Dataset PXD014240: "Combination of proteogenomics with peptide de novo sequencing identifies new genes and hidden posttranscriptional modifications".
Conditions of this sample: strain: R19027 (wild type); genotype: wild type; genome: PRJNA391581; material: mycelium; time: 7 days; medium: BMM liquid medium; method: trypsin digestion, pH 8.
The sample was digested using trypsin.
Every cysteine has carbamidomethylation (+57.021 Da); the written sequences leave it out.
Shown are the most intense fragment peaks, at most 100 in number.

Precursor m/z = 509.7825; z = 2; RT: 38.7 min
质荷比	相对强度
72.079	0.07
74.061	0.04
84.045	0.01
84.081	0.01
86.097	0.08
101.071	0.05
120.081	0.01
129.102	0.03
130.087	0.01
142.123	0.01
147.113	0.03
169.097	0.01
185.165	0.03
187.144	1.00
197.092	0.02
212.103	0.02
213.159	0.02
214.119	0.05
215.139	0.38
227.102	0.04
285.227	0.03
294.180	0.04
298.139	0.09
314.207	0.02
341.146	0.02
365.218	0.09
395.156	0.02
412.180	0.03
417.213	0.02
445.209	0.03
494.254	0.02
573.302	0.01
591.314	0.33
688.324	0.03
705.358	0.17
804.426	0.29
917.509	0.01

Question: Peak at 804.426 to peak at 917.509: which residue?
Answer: The peaks are 113.083 apart, matching leucine or isoleucine (L/I) with residue mass 113.084.

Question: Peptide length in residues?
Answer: The peptide is 9 residues long.

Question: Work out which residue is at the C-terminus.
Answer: K, lysine.

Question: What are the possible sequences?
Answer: TLVNPEAFK (0.99)

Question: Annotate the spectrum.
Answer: 72.079 (Imm-V); 74.061 (a1); 84.045 (Imm-E-18); 84.081 (Imm-K-17); 86.097 (Imm-L/I); 120.081 (Imm-F); 129.102 (y1-18); 130.087 (y1-17); 147.113 (y1); 185.165 (internal-LV-28); 187.144 (a2); 212.103 (internal-NP); 213.159 (internal-LV); 214.119 (internal-VN); 215.139 (b2); 227.102 (internal-PE); 294.180 (y2); 298.139 (internal-PEA); 314.207 (b3); 341.146 (internal-NPE); 365.218 (y3); 412.180 (internal-NPEA); 445.209 (internal-PEAF); 573.302 (y5-18); 591.314 (y5); 688.324 (y6-17); 705.358 (y6); 804.426 (y7); 917.509 (y8)

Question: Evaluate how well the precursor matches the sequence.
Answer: Calculated m/z: 509.7820; error: +0.9 ppm.